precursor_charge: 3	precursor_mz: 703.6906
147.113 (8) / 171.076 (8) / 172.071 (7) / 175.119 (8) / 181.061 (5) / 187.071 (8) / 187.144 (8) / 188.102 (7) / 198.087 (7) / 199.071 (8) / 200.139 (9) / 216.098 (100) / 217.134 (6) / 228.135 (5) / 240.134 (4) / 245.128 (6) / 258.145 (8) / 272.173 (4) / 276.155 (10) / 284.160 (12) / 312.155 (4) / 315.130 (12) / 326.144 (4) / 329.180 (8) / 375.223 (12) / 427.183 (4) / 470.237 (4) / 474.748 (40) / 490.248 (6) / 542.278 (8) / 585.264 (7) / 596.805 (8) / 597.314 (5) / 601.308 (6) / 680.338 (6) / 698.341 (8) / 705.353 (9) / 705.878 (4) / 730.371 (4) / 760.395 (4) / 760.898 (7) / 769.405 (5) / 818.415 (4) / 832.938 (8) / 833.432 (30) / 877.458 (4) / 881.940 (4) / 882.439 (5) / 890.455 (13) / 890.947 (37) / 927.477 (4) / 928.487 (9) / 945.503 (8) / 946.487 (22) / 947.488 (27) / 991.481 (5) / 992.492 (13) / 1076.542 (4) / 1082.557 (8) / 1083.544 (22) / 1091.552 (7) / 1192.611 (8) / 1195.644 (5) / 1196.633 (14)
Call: TNIDGAQNVIHGAITNN[Deamidated]VEK
Confidence: fairly confident
Other candidates: TNIDGAQNVIHGAITN[Deamidated]NVEK (doubtful)
Too few site-determining ions to place the modification firmly.
Modifications: deamidation on N17
Monoisotopic mass: 2108.0498 Da
Error: +0.1 ppm
Bond coverage: 13 of 19
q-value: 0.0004
Organism: Paracoccus denitrificans
Neutral mass: 2108.050 Da
Matched peaks (best match):
- 147.113: y_1+
- 188.102: a_2+
- 198.087: b_2-H2O+
- 199.071: b_2-NH3+
- 200.139: internal NI-CO
- 216.098: b_2+
- 228.135: internal NI
- 258.145: y_2-H2O+
- 276.155: y_2+
- 312.155: b_3-NH3+
- 329.180: b_3+
- 375.223: y_3+
- 427.183: b_4-NH3+
- 490.248: y_4+
- 542.278: y_10++
- 705.353: y_6+
- 760.395: y_14-H2O++
- 760.898: y_14-NH3++
- 769.405: y_14++
- 818.415: y_7+
- 833.432: y_16++
- 881.940: y_17-H2O++
- 882.439: y_17-NH3++
- 890.947: y_17++
- 928.487: y_9-H2O+
- 946.487: y_9+
- 947.488: y_18++
- 1083.544: y_10+
- 1196.633: y_11+

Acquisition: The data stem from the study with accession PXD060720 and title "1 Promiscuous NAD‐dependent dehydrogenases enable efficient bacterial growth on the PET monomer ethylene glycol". The analysed material came from Paracoccus denitrificans SD1. Conditions of this sample: material: cells. Digest: trypsin. Peptides were fragmented with HCD and the spectra were recorded on Orbitrap Exploris 480.